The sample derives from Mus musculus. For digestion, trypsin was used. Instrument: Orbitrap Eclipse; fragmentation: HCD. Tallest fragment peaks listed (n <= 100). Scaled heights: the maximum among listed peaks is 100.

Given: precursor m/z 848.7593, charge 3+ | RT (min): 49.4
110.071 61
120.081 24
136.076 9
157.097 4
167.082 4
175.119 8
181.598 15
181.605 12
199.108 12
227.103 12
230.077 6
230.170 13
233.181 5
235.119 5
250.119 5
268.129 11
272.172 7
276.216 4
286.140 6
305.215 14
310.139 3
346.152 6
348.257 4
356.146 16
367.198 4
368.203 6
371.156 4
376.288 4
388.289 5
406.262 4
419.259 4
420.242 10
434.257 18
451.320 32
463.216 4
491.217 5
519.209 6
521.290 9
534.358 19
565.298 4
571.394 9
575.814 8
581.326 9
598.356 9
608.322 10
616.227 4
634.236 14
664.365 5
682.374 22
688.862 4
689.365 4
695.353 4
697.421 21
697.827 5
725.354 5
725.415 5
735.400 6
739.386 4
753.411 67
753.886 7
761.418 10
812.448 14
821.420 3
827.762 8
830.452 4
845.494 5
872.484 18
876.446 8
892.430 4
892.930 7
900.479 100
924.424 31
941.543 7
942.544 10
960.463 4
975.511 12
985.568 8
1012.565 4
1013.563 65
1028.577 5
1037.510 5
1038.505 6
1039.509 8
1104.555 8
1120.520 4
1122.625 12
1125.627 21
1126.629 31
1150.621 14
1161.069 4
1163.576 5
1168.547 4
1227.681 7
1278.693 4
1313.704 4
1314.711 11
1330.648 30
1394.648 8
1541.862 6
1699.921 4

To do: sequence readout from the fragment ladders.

The precursor, m/z 848.7593 with charge state 3+, has neutral mass 2543.256 Da.

y series (read from the C-terminus; start 19.018, water plus a proton):
y1 451.320: +432.302 = K(+304.21)
y2 598.356: +147.036 = M(+15.99)
y3 761.418: +163.062 = Y
y4 876.446: +115.028 = D
y5 1039.509: +163.063 = Y
y6 1168.547: +129.038 = E
y8 1394.648: +226.101 = maybe E + P; order not shown
From the last y ion up to MH+: 1149.62 = a stretch that the mass alone does not identify

b ions, from the N-terminus, starting at a proton (1.007):
b1 434.257: +433.250 = E with the terminal +304.21
b2 581.326: +147.069 = F
b3 682.374: +101.048 = T
b4 753.411: +71.037 = A
b5 900.479: +147.068 = F
b6 1013.563: +113.084 = L/I
b7 1150.621: +137.058 = H

These steps get as far as (tmtpro)-EFTAFLH(226.101 Da)EYDYM(ox)K(tmtpro), leaving the gaps open. Any L could be I.

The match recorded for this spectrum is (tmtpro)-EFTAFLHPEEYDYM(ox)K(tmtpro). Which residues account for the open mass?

PE weighs 226.095, for the gap of 226.101.
Whole peptide: calculated 2543.254 Da, measured 2543.256.

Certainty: near certain
Peak identities:
  451.320 y_1
  598.356 y_2
  761.418 y_3
  876.446 y_4
  1039.509 y_5
  1168.547 y_6
  1394.648 y_8
  697.827 y_8 2+
  434.257 b_1
  581.326 b_2
  682.374 b_3
  753.411 b_4
  900.479 b_5
  1013.563 b_6
  1150.621 b_7
  575.814 b_7 2+
  688.862 b_9 2+
  892.430 b_12 2+
  534.358 y_2-CH4SO
  697.421 y_3-CH4SO
  812.448 y_4-CH4SO
  975.511 y_5-CH4SO
  1104.555 y_6-CH4SO
  1330.648 y_8-CH4SO
  664.365 b_3-H2O
  735.400 b_4-H2O
  406.262 a_1
  725.415 a_4
  872.484 a_5
  985.568 a_6
  1122.625 a_7
  199.108 internal-PE-CO
  227.103 internal-PE
  235.119 internal-HP
  356.146 internal-PEE
  519.209 internal-PEEY
  634.236 internal-PEEYD
  110.071 immonium H
  120.081 immonium F
  136.076 immonium Y
  305.215 tag ion
  689.365 b_9 2+ iso1
  892.930 b_12 2+ iso1